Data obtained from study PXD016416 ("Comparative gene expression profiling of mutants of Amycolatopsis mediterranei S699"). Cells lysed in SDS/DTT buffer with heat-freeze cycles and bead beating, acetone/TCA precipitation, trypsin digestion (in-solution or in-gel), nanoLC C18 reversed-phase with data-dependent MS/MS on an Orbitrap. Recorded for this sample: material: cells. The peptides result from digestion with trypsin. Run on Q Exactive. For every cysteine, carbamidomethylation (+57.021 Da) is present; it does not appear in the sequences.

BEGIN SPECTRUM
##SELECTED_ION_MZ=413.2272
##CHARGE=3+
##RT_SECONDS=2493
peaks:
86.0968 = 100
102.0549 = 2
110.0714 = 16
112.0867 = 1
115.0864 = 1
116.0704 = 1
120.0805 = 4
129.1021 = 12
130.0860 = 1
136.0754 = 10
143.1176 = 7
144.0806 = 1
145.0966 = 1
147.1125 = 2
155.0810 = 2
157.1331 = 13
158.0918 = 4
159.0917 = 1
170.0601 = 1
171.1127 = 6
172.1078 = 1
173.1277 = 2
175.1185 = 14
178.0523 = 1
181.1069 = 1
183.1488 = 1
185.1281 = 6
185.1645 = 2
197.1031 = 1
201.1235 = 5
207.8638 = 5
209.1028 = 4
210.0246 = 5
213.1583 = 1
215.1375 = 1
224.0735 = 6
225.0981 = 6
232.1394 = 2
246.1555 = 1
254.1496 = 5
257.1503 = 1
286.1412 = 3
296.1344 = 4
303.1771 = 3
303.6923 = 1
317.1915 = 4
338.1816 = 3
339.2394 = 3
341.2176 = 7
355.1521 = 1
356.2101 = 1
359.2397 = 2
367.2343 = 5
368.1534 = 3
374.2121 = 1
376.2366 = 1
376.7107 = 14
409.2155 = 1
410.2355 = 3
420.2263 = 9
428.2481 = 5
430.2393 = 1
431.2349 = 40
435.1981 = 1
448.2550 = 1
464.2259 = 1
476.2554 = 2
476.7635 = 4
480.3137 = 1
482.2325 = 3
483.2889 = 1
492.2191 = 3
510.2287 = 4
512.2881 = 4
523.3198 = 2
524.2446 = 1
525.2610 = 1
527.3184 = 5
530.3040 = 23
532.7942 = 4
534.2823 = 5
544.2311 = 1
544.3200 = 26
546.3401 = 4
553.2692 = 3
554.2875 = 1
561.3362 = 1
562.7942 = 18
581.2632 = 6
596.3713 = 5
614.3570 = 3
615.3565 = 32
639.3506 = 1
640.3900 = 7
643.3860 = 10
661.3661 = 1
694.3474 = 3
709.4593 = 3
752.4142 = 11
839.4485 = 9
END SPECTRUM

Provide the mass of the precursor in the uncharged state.
Applying (m/z − 1.00728) × 3 yields 1236.660 Da.

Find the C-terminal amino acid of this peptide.
Arginine, symbol R.

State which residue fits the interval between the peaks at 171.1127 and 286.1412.
The two peaks differ by 115.0285; this matches aspartate (D), residue mass 115.0269.

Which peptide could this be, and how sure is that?
  LGDISHAIGAAGR (99%)

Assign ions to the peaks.
- 86.0968: imm L/I
- 110.0714: imm H
- 112.0867: imm R-NH3
- 143.1176: a2
- 157.1331: int AI-CO
- 158.0918: y1-NH3
- 171.1127: b2
- 173.1277: int IS-CO
- 175.1185: y1
- 181.1069: int HA-CO
- 185.1281: int AI
- 197.1031: int SH-CO
- 201.1235: int IS
- 209.1028: int HA
- 225.0981: int SH
- 232.1394: y2
- 286.1412: b3
- 296.1344: int SHA
- 303.1771: y3
- 338.1816: int ISH
- 374.2121: y4
- 376.7107: y8 2+
- 409.2155: int ISHA
- 420.2263: y9 2+
- 431.2349: y5
- 476.7635: y10 2+
- 534.2823: y11 2+
- 544.3200: y6
- 562.7942: y12 2+
- 615.3565: y7
- 694.3474: b7
- 752.4142: y8
- 839.4485: y9
Another precursor seems to contribute: TKPGVIIVNAAR, 3+, precursor 413.59. Ions: y2 246.1555, y3 317.1915, b5 483.2889, y5 530.3040, b6 596.3713, y6 643.3860, b7 709.4593